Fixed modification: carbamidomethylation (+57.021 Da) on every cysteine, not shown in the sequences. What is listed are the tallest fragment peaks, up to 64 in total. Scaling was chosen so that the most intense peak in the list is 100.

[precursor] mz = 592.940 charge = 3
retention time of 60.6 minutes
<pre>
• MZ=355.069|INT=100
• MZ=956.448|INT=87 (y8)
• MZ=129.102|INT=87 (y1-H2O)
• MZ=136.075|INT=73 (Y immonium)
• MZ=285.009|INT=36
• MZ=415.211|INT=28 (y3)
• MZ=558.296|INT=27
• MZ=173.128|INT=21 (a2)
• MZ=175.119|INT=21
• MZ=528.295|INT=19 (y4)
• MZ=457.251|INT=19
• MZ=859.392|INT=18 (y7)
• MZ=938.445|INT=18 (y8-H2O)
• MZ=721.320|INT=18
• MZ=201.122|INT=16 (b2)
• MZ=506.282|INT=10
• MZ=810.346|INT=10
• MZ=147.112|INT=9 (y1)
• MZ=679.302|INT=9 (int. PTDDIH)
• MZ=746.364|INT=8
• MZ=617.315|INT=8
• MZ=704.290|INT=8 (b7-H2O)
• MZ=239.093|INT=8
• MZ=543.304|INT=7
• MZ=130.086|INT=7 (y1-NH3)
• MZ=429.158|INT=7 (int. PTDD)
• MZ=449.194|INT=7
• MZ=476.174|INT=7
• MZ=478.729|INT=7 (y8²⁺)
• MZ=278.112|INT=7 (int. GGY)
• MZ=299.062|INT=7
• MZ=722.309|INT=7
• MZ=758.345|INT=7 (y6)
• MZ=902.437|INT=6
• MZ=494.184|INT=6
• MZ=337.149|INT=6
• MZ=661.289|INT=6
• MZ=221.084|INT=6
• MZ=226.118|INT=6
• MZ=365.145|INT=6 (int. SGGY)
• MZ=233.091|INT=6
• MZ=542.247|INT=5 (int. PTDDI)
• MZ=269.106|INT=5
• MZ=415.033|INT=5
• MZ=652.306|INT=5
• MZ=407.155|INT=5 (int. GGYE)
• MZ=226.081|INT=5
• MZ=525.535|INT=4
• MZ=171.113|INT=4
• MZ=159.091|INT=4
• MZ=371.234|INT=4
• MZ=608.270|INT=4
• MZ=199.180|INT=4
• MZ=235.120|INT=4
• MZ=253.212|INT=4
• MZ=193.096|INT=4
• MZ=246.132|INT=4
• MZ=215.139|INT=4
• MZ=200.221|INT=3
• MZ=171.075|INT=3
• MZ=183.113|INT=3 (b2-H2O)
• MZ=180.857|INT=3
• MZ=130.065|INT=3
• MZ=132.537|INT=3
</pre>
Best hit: ISGGYEN[Deamidated]VPTDDIHMK (confidence 0.95)
PTMs: deamidation on N7; Bond coverage: 7 of 15; Protein's organism: Homo sapiens; Measured neutral mass: 1775.798 Da; Residues the ladder does not order: I1-S2, G3-V8, H14-M15

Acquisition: The biological source of the sample is Homo sapiens. Experimental condition: material: cultured cells; fraction: HILIC fraction 12. Cleaved with trypsin. Precursors were fragmented using HCD.